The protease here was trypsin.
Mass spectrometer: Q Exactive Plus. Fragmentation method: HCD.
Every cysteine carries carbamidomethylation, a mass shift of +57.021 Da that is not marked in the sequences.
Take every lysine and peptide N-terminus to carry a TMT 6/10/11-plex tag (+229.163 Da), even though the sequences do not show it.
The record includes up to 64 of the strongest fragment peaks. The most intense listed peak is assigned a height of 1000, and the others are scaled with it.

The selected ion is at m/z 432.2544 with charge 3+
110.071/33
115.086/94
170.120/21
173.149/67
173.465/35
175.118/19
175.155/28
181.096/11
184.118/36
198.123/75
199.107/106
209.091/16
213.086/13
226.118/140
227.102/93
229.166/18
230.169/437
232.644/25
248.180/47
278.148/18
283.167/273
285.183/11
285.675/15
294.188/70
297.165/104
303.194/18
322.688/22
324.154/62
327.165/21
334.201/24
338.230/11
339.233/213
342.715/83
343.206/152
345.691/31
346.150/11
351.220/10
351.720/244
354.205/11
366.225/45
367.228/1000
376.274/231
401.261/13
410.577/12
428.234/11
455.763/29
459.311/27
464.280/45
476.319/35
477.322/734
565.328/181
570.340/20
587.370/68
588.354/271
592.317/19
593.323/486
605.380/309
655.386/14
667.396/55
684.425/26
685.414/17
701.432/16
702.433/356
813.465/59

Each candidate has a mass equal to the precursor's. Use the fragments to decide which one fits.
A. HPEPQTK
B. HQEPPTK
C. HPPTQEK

A, namely HPEPQTK.

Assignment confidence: 99%
Explained peaks: 110.071 imm. H, 184.118 b1^2+, 198.123 internal PQ-28, 199.107 internal PE-28, 209.091 internal PE-18, 226.118 internal PQ, 227.102 internal PE, 230.169 intact tag, 232.644 b2^2+, 294.188 y3-18^2+, 297.165 b3^2+, 303.194 y3^2+, 324.154 internal PEP, 327.165 internal PQT, 339.233 a1, 342.715 y4-18^2+, 343.206 y4-17^2+, 345.691 b4^2+, 351.720 y4^2+, 367.228 b1, 376.274 y1, 455.763 y6-18^2+, 459.311 y2-18, 464.280 b2, 477.322 y2, 565.328 a3, 587.370 y3-18, 588.354 y3-17, 593.323 b3, 605.380 y3, 684.425 y4-18, 702.433 y4, 813.465 y5-18